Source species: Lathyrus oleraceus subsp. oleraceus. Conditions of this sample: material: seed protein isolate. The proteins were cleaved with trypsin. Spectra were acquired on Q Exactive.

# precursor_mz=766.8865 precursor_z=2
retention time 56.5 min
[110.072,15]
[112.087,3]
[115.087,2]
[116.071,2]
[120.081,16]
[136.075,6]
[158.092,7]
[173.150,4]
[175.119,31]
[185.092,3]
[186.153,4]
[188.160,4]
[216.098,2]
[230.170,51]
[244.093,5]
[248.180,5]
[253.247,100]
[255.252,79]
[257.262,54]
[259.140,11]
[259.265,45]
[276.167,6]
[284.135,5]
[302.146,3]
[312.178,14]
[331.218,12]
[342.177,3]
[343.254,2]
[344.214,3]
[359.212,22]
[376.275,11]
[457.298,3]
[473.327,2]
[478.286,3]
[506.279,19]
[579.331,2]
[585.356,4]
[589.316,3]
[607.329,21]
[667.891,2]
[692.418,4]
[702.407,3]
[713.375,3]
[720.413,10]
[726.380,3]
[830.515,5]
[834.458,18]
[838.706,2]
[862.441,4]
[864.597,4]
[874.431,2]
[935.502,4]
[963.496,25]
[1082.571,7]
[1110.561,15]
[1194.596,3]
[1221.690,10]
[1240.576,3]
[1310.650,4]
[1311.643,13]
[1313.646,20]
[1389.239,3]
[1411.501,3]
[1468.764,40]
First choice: (tmt)-EFTLNEFM(ox)TR - very strong
PTMs: a TMT 6/10/11-plex tag on the N-terminus and oxidation on M8
Chemical formula: C65[13C]4H106N15[15N]O21S
Calculated mass: 1531.7544 Da
Precursor error: +2.7 ppm
Explained intensity: 38%
Bonds covered: 9 of 9
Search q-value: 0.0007
Organism: Pisum sativum
Stretches of unproven order: none
Ions assigned: 112.087 (imm. R-NH3); 120.081 (imm. F); 158.092 (y1-NH3); 175.119 (y1); 230.170 (intact tag); 259.140 (y2-NH3); 276.167 (y2); 331.218 (a1); 359.212 (b1); 478.286 (a2); 506.279 (b2); 579.331 (a3); 589.316 (b3-H2O); 607.329 (b3); 692.418 (a4); 702.407 (b4-H2O); 720.413 (b4); 834.458 (b5); 862.441 (y7-CH4SO); 935.502 (a6); 963.496 (b6); 1082.571 (a7); 1110.561 (b7); 1240.576 (b8-NH3)